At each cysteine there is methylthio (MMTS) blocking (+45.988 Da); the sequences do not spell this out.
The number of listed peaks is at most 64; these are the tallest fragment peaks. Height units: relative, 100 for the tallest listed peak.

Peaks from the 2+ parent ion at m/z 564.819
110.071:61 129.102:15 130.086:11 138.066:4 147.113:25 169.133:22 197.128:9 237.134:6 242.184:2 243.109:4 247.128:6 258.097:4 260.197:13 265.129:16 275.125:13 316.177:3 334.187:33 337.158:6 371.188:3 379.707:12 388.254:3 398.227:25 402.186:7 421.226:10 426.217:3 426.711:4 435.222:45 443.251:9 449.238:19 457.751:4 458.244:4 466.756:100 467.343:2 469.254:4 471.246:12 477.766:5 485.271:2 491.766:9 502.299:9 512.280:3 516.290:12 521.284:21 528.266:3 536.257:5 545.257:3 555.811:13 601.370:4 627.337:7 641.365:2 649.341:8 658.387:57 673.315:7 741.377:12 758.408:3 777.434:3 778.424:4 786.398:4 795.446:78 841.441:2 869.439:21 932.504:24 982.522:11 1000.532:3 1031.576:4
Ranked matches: {"PVHHGVNQLK": "90%", "KLQQEQNLK": "5%"}
Different peptides fit this precursor.
Modifications: none; Formula: C50H81N17O13; Monoisotopic mass: 1127.6200 Da; Backbone bonds with an ion: 9 of 9; Precursor neutral mass: 1127.623 Da
Fragment ions for the first candidate: H immonium at 110.071; y1-H2O at 129.102; y1-NH3 at 130.086; y1 at 147.113; a2 at 169.133; b2 at 197.128; internal VH at 237.134; y2-H2O at 242.184; internal NQ at 243.109; internal HH-CO at 247.128; y2 at 260.197; internal HH at 275.125; b3-H2O at 316.177; b3 at 334.187; b7 2+ at 371.188; y3 at 388.254; y7 2+ at 398.227; b8-H2O 2+ at 426.217; b8-NH3 2+ at 426.711; b8 2+ at 435.222; a4 at 443.251; y8-NH3 2+ at 458.244; y8 2+ at 466.756; b4 at 471.246; y4-NH3 at 485.271; b9 2+ at 491.766; y4 at 502.299; y9 2+ at 516.290; b5 at 528.266; p-H2O 2+ at 555.811; y5 at 601.370; b6 at 627.337; y6-NH3 at 641.365; y6 at 658.387; b7 at 741.377; y7-NH3 at 778.424; y7 at 795.446; a8 at 841.441; b8 at 869.439; y8 at 932.504; b9 at 982.522; y9 at 1031.576

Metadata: Species: Rattus norvegicus. Conditions of this sample: strain: BXH6 recombinant inbred; material: liver; genotype: wild type. The proteins had been digested by trypsin. Which instrument and fragmentation? Orbitrap Exploris 480 and HCD.